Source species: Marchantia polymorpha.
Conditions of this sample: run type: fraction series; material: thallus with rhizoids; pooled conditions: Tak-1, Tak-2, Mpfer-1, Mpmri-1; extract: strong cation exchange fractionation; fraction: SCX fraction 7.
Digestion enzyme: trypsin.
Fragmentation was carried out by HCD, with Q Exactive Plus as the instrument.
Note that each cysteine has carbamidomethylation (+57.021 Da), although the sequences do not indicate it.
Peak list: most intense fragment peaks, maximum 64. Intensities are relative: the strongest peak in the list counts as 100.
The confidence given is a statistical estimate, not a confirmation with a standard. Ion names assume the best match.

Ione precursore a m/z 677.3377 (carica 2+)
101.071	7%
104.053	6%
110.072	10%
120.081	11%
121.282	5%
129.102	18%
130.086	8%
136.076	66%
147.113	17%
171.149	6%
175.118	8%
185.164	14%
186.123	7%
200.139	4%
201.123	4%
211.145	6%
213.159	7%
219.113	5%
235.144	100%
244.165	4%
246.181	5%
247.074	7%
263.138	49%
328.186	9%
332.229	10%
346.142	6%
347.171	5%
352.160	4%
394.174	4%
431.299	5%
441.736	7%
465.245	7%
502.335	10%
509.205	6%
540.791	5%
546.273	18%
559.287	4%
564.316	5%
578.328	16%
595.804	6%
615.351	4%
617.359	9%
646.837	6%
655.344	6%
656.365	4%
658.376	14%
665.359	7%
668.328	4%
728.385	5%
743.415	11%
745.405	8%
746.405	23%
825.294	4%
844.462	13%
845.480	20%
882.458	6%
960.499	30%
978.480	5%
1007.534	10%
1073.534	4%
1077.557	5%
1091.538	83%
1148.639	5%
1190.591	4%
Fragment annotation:
ion	m/z
immonium M	104.05
y1-18	129.10
y1-17	130.09
immonium Y	136.08
y1	147.11
internal-GK	186.12
a2	235.14
internal-MD	247.07
b2	263.14
y3	332.23
internal-VMD	346.14
b3	394.17
y4	431.30
y5	502.34
b4	509.21
y10^2	546.27
y11^2	595.80
y6	617.36
prec-18^2	668.33
y7-18	728.39
y7	746.41
y8	845.48
y9	960.50
y10-18	1073.53
y10	1091.54
Suggested sequence: YVMDVEDAVGKK
Assignment confidence: almost certain, 99%
PTMs: none | Calculated monoisotopic mass: 1352.6646 Da | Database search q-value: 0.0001 | Neutral mass: 1352.661 Da